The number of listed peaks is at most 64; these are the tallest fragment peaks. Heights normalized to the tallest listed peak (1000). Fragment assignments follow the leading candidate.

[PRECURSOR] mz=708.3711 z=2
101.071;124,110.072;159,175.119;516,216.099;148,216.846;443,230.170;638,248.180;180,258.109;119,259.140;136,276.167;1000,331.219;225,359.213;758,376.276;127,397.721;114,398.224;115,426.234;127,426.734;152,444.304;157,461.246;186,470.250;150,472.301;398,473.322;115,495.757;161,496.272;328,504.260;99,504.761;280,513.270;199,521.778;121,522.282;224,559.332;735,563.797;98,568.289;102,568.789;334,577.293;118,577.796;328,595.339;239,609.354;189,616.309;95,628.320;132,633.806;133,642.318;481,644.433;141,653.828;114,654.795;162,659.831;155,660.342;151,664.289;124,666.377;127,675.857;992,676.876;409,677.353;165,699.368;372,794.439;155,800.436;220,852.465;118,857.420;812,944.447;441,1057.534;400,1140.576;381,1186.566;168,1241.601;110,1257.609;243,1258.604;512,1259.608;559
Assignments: 175.119 is y1; 230.170 is cleaved tag; 259.140 is y2-NH3; 276.167 is y2; 331.219 is a1; 359.213 is b1; 444.304 is a2; 472.301 is b2; 559.332 is b3; 616.309 is y6; 699.368 is prec-H2O++; 800.436 is b6; 857.420 is y9; 944.447 is y10; 1057.534 is y11; 1140.576 is b10
Interpretation: (+229.16)-ELSPGSGPGETR
Reliability: 99%
Mods: a TMT 6/10/11-plex tag on the N-terminus
Elemental formula: C56[13C]4H99N16[15N]O22
Precursor mass error: +1.5 ppm
Explained intensity: 42%
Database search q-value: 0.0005
Protein's organism: Rattus norvegicus

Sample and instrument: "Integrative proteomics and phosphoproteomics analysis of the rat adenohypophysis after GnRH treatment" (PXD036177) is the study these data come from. The origin of the sample is Rattus norvegicus. The sample: material: adenohypophysis; multiplexed conditions: negative control and GnRH (gonadorelin) treated. Enzymatic digestion was performed using trypsin. These are HCD spectra acquired on Q Exactive HF.